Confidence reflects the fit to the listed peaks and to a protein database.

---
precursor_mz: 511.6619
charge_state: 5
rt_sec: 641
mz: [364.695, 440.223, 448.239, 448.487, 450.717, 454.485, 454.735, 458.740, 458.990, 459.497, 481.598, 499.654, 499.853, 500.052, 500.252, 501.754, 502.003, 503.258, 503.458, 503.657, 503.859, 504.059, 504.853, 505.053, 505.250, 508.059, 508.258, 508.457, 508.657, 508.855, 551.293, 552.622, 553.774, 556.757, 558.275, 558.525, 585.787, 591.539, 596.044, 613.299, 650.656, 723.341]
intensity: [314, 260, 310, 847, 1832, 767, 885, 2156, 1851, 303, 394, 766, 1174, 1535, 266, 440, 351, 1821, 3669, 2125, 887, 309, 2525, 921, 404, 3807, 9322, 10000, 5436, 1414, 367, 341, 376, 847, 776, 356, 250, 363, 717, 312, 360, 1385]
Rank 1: APRPEGDRPRGPRPDGDRPQGDR
Estimated probability: 90%
Close rivals: none found
Calculated mass: 2553.2657 Da
Precursor error: +2.9 ppm
Matched intensity: 56%
Bond coverage: 6 of 22
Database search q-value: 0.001
Source protein: Translation initiation factor IF-2 (infB, Q9AC25)
Residues: 250-272
Precursor neutral mass: 2553.273 Da
Order taken from the database: A1-E5, G6-D7, P9-R13, P14-D15, G16-D17, R18-R23
Annotation:
508.46: p-NH3^5 isotope
508.26: p-NH3^5
508.66: p-NH3^5 2nd isotope
508.06: p-H2O^5
450.72: y8^2
508.86: p-NH3^5 3rd isotope
723.34: b7
556.76: y10^2
481.60: b13^3
551.29: b5
364.70: y6^2
440.22: b8^2

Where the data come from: The sample analysed here came from Caulobacter vibrioides. Sample conditions: strain: NA1000 derivative; material: cells; extract: anti-FLAG co-immunoprecipitation after formaldehyde crosslinking. Digest: trypsin. The measurements used Q Exactive Plus as the mass spectrometer and HCD for fragmentation.